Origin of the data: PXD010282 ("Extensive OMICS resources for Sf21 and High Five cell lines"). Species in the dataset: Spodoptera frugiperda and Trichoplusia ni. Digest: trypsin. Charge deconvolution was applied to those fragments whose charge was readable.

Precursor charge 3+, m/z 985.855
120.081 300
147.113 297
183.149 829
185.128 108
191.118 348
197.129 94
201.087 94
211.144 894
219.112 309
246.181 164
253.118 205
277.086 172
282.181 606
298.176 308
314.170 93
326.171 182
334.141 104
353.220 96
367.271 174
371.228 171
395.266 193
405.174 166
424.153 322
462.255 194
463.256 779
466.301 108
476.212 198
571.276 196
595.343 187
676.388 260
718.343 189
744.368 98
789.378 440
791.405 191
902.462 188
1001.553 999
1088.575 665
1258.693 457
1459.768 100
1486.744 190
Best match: AFADALEAIPLALAENSGLSPIDTLSEVK
Estimated confidence: 0.99
Modified residues: none
Formula: C132H215N31O45
Monoisotopic mass: 2954.5488 Da
Matched intensity: 79%
Order not shown by the fragments: A1-F2, A3-D4, L6-E7, P10-E15, N16-S17, G18-L19, P21-I22, T24-L25, S26-E27
Ions assigned: [(120.081, "Imm-F"), (147.113, "y1"), (183.149, "internal-IP-CO"), (185.128, "internal-AL"), (191.118, "a2"), (201.087, "internal-EA"), (211.144, "internal-IP"), (219.112, "b2"), (246.181, "y2"), (282.181, "internal-AIP"), (298.176, "internal-LSP"), (314.170, "internal-ALE"), (326.171, "internal-PID"), (334.141, "internal-FAD"), (395.266, "internal-AIPL"), (405.174, "b4"), (462.255, "y4"), (466.301, "internal-PLALA"), (476.212, "b5"), (595.343, "internal-PLALAE"), (676.388, "y6"), (718.343, "b7"), (789.378, "b8"), (791.405, "y7"), (902.462, "b9"), (1001.553, "y9"), (1088.575, "y10"), (1258.693, "y12"), (1459.768, "y14")]